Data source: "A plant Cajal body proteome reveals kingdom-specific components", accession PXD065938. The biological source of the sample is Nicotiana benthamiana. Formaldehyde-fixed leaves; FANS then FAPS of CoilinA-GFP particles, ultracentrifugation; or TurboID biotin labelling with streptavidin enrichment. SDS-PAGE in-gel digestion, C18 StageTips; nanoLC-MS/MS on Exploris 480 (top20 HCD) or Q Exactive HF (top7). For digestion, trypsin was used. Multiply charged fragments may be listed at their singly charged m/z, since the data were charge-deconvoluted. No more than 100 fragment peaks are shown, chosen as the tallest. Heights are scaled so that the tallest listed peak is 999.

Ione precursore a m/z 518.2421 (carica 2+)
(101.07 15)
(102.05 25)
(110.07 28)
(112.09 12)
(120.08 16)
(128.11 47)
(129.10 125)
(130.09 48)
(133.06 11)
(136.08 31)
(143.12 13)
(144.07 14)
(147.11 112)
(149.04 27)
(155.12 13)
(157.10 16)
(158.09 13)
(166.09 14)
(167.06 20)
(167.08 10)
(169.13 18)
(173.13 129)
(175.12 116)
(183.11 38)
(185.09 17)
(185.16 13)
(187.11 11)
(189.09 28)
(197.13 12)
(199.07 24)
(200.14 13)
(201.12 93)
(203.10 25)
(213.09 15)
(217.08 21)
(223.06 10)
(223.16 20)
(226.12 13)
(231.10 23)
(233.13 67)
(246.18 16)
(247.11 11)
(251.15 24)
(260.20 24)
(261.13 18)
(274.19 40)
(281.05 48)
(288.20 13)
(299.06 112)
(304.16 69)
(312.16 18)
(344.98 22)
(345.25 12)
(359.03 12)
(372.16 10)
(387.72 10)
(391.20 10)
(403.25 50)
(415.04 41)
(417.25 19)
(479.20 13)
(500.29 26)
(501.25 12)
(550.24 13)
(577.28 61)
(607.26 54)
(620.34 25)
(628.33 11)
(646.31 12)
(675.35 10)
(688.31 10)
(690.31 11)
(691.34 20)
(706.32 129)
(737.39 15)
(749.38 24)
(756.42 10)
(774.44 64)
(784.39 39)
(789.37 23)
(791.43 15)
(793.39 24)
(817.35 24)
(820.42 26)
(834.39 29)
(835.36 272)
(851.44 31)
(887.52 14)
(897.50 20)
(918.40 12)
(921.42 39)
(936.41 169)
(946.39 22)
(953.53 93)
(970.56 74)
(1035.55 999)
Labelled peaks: y1 +R (175.12); y2 +E (304.16); y3 +L (417.25); y4 +C(+57.02) (577.28); y5 +E (706.32); y6 +E (835.36); y7 +T (936.41); b2 +VT (201.12); y1-NH3 (158.09); y5-H2O (688.31); y6-H2O (817.35); y7-H2O (918.40); b2-H2O (183.11); b3-H2O (312.16); a2 (173.13); immonium E (102.05); immonium R-NH3 (112.09)
Candidate: VTEEC(+57.02)LER (confidence 0.99)
Chemical formula: C41H70N12O17S | Calculated mass: 1034.4703 Da | Precursor mass error: -0.6 ppm | Explained intensity: 28% | Cleavages seen: 7 of 7 | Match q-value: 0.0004 | Residues whose order the peaks leave open: none